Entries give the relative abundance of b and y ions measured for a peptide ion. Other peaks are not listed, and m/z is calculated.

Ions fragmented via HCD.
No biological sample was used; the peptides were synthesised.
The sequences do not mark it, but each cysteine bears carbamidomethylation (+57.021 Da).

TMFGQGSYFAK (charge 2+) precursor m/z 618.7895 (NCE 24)
- 1004.484	10000 <y9>
- 857.415	4668 <y8>
- 233.095	4233 <b2>
- 502.745	2903 <y9++>
- 672.335	2396 <y6>
- 380.164	836 <b3>
- 800.394	820 <y7>
- 568.266	503 <y10++>
- 218.150	439 <y2>
- 400.701	385 <y7++>
- 147.113	359 <y1>
- 615.314	358 <y5>
- 365.218	355 <y3>
- 528.282	244 <y4>
- 565.244	197 <b5>
- 437.185	190 <b4>
- 1135.524	146 <y10>
- 1090.466	66 <b10>

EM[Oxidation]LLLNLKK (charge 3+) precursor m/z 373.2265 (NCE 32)
- 615.419	10000 <y5>
- 502.335	9009 <y4>
- 275.208	7788 <y2>
- 388.292	7007 <y3>
- 147.113	3706 <y1>
- 728.503	3499 <y6>
- 308.213	3442 <y5++>
- 390.169	3420 <b3>
- 364.755	3337 <y6++>
- 277.085	3132 <b2>
- 421.297	1421 <y7++>
- 251.671	1055 <y4++>
- 194.650	727 <y3++>
- 503.253	451 <b4>
- 841.587	76 <y7>
- 494.815	68 <y8++>
- 138.108	32 <y2++>

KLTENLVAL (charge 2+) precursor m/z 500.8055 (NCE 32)
- 132.102	10000 <y1>
- 658.377	7939 <y6>
- 699.404	6851 <b6>
- 203.139	5835 <y2>
- 798.472	3386 <b7>
- 586.320	2622 <b5>
- 869.509	2216 <b8>
- 472.277	1060 <b4>

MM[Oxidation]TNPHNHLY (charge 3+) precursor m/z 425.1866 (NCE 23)
- 571.756	10000 <y9++>
- 490.197	6733 <b8++>
- 182.081	6455 <y1>
- 498.238	5347 <y8++>
- 780.379	2260 <y6>
- 295.165	2213 <y2>
- 546.739	1906 <b9++>
- 390.693	1516 <y6++>
- 546.267	1066 <y4>
- 279.083	860 <b2>

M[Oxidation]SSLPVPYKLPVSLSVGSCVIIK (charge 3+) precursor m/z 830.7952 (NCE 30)
- 235.075	10000 <b2>
- 776.433	5044 <y7>
- 1358.771	4731 <y13>
- 962.534	4324 <y9>
- 1162.650	3809 <y11>
- 875.502	3359 <y8>
- 930.537	3359 <y17++>
- 322.107	2810 <b3>
- 1028.597	2294 <y19++>
- 435.191	2266 <b4>
- 1075.618	1932 <y10>
- 147.113	1689 <y1>
- 1132.607	1609 <b10>
- 260.197	1385 <y2>
- 631.312	1315 <b6>

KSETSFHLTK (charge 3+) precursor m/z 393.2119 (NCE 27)
- 525.267	10000 <y9++>
- 833.452	8421 <y7>
- 147.113	6519 <y1>
- 361.245	6376 <y3>
- 248.160	5626 <y2>
- 498.303	5595 <y4>
- 516.261	5483 <b9++>
- 732.404	5267 <y6>
- 249.655	4659 <y4++>
- 409.196	4308 <b7++>
- 417.229	3717 <y7++>
- 645.372	3277 <y5>
- 680.325	2168 <b6>
- 533.257	1701 <b5>
- 323.190	1564 <y5++>
- 481.751	1476 <y8++>
- 817.384	1368 <b7>
- 465.738	1325 <b8++>
- 366.706	1104 <y6++>
- 216.134	842 <b2>
- 173.092	714 <b3++>
- 446.225	493 <b4>
- 962.494	423 <y8>
- 345.177	392 <b3>

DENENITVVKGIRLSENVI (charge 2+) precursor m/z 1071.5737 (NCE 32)
- 1000.579	10000 <y9>
- 1128.674	8613 <y10>
- 1227.742	8198 <y11>
- 1427.858	7051 <y13>
- 715.289	5410 <b6>
- 602.205	5366 <b5>
- 488.162	4946 <b4>
- 245.077	3550 <b2>
- 359.120	3538 <b3>
- 830.473	3220 <y7>
- 1006.026	3135 <b18++>
- 1326.810	2964 <y12>
- 956.492	2844 <b17++>
- 827.996	2122 <y15++>
- 949.539	1937 <y17++>
- 899.471	1924 <b16++>
- 816.337	1692 <b7>
- 1014.060	1517 <y18++>
- 943.557	1259 <y8>
- 714.433	987 <y13++>
- 770.975	952 <y14++>
- 1540.942	886 <y14>
- 915.405	870 <b8>
- 892.517	670 <y16++>
- 1199.590	560 <b11>
- 231.170	410 <y2>

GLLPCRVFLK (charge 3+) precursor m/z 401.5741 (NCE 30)
- 460.263	10000 <y7++>
- 147.113	2096 <y1>
- 516.805	2092 <y8++>
- 171.113	1595 <b2>
- 822.465	1295 <y6>
- 919.518	930 <y7>
- 260.197	766 <y2>
- 411.736	304 <y6++>
- 662.435	246 <y5>
- 284.197	144 <b3>
- 407.265	98 <y3>

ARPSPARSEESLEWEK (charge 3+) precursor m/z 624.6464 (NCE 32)
- 705.852	10000 <b13++>
- 863.413	3589 <b15++>
- 798.892	3423 <b14++>
- 147.113	2832 <y1>
- 822.897	1577 <y14++>
- 641.331	1509 <b12++>
- 228.146	1458 <b2>
- 462.235	1434 <y3>
- 276.155	1202 <y2>
- 584.789	796 <b11++>
- 541.273	603 <b10++>
- 476.752	456 <b9++>
- 368.714	405 <b7++>
- 412.230	357 <b4>
- 730.854	286 <y12++>
- 591.277	281 <y4>
- 791.393	258 <y6>
- 774.370	199 <y13++>
- 920.436	141 <y7>
- 580.320	112 <b6>
- 255.145	110 <b5++>
- 1136.511	96 <y9>
- 704.361	88 <y5>
- 1049.479	72 <y8>
- 568.759	53 <y9++>

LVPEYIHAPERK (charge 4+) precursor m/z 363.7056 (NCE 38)
- 529.309	10000 <y4>
- 600.346	5845 <y5>
- 737.405	2815 <y6>
- 147.113	1941 <y1>
- 303.214	1882 <y2>
- 369.206	1813 <y6++>
- 265.158	1615 <y4++>
- 213.160	1598 <b2>
- 432.257	1377 <y3>
- 850.489	489 <y7>
- 425.748	140 <y7++>
- 300.677	138 <y5++>
- 152.111	77 <y2++>

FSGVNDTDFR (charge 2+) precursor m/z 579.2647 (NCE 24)
- 767.332	10000 <y6>
- 923.422	7236 <y8>
- 322.187	3608 <y2>
- 235.108	3577 <b2>
- 1010.454	2634 <y9>
- 653.289	2097 <y5>
- 538.262	1650 <y4>
- 505.731	1587 <y9++>
- 391.198	1486 <b4>
- 292.129	1476 <b3>
- 866.400	1127 <y7>
- 836.342	853 <b8>
- 437.214	650 <y3>
- 462.215	505 <y8++>
- 384.170	470 <y6++>
- 505.241	394 <b5>
- 175.119	358 <y1>
- 433.704	278 <y7++>
- 620.267	245 <b6>
- 721.315	59 <b7>

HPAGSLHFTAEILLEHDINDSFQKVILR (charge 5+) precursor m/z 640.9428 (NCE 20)
- 495.808	10000 <y8++>
- 350.680	9092 <b7++>
- 834.451	7583 <y21+++>
- 785.429	7563 <y20+++>
- 744.404	5933 <b14++>
- 424.214	5430 <b8++>
- 737.699	4670 <b20+++>
- 528.955	4424 <y13+++>
- 751.746	4224 <y19+++>
- 235.119	4043 <b2>
- 687.862	3945 <b13++>
- 631.320	3843 <b12++>
- 792.928	3657 <y13++>
- 857.450	3264 <y14++>
- 585.306	3064 <b16+++>
- 574.778	3049 <b11++>
- 474.738	2693 <b9++>
- 724.399	2444 <y12++>
- 500.355	2423 <y4>
- 666.885	2346 <y11++>
- 563.294	2330 <b6>
- 808.925	2072 <b15++>
- 610.343	1753 <y10++>
- 700.353	1637 <b7>
- 623.648	1548 <b17+++>
- 728.067	1471 <y18+++>
- 685.053	1277 <y17+++>
- 175.119	1265 <y1>
- 609.664	1149 <y15+++>
- 510.257	1146 <b10++>
- 401.287	1146 <y3>
- 913.992	1122 <y15++>
- 628.450	1013 <y5>
- 647.358	850 <y16+++>

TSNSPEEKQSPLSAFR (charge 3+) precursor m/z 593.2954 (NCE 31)
- 694.862	10000 <y12++>
- 690.393	8984 <y6>
- 738.378	6289 <y13++>
- 175.119	5762 <y1>
- 795.400	5728 <y14++>
- 480.257	4771 <y4>
- 777.425	4629 <y7>
- 345.700	4609 <y6++>
- 189.087	3909 <b2>
- 905.484	3079 <y8>
- 838.916	2334 <y15++>
- 390.162	1997 <b4>
- 646.336	1567 <y11++>
- 322.187	1426 <y2>
- 693.331	1321 <b13++>
- 544.746	1226 <b10++>

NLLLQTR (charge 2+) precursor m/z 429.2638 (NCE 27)
- 630.393	10000 <y5>
- 517.309	6118 <y4>
- 228.134	2332 <b2>
- 404.225	1465 <y3>
- 341.218	1329 <b3>
- 276.167	429 <y2>
- 175.119	256 <y1>
- 743.477	251 <y6>
- 315.700	43 <y5++>